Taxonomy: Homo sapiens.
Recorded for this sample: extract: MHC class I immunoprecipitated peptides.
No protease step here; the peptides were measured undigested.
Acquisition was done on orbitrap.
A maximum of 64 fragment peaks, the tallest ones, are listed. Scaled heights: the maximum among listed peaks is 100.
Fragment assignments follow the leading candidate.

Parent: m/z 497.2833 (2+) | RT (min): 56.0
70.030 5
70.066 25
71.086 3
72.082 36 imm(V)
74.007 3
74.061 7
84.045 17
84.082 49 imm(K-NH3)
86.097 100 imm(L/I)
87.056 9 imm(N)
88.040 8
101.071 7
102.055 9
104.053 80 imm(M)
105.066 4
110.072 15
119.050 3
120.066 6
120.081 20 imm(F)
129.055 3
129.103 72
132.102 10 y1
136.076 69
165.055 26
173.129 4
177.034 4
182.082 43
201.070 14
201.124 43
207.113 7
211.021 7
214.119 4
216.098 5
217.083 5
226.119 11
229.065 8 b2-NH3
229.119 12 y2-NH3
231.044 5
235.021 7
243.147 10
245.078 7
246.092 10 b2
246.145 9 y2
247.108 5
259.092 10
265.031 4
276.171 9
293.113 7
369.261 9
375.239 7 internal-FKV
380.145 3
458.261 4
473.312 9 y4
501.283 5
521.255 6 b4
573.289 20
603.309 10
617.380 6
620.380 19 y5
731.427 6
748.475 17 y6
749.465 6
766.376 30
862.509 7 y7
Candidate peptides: {"MNKFKVNL": "99%"}
Modified residues: none; Molecular formula: C45H76N12O11S; Precursor error: +4.3 ppm; Matched intensity: 41%; Bond coverage: 6 of 7; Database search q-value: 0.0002; Measured neutral mass: 992.552 Da; Order taken from the database: K5-V6